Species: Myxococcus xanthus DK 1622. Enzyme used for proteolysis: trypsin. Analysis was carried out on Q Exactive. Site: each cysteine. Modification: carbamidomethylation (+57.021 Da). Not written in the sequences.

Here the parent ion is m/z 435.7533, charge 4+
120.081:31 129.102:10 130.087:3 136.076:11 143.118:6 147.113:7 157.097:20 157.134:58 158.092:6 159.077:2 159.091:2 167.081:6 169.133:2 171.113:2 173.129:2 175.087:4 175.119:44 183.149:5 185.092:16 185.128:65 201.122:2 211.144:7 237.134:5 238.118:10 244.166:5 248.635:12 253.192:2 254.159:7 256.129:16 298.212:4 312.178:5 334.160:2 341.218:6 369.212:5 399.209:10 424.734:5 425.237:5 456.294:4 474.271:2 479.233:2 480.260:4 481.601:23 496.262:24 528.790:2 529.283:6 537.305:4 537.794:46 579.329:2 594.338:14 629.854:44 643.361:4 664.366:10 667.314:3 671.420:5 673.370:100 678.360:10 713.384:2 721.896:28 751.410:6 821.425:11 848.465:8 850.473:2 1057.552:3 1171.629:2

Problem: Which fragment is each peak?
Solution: 175.119 [y1], 312.178 [y2], 399.209 [y3], 496.262 [y4], 248.635 [y4²⁺], 821.425 [y7], 537.794 [y9²⁺], 594.338 [y10²⁺], 629.854 [y11²⁺], 673.370 [y12²⁺], 721.896 [y13²⁺], 481.601 [y13³⁺], 185.128 [b2], 298.212 [b3], 158.092 [y1-NH3], 479.233 [y4-NH3], 480.260 [y8-H2O²⁺], 1057.552 [y9-NH3], 528.790 [y9-H2O²⁺], 529.283 [y9-NH3²⁺], 664.366 [y12-H2O²⁺], 713.384 [y13-NH3²⁺], 157.134 [a2], 157.097 [internal PS-CO], 159.077 [internal SA], 167.081 [internal PS-H2O], 183.149 [internal LP-CO], 185.092 [internal PS], 211.144 [internal LP], 238.118 [internal PSA-H2O], 254.159 [internal PR], 256.129 [internal PSA], 369.212 [internal ALPS], 579.329 [internal PRPEV]

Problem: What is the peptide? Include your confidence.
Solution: LALPSALPRPEVPSHR
Confidence: very high
Alternatives: none

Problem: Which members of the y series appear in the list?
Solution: y1, y2, y3, y4, y7, y9, y10, y11, y12 and y13.

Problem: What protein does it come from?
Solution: Non-ribosomal peptide synthase (MXAN_4601, Q1D3K4), residues 3021 to 3036.

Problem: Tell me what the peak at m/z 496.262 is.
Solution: The peak at m/z 496.262 belongs to y4, i.e. the last 4 residues (PSHR), charge 1+.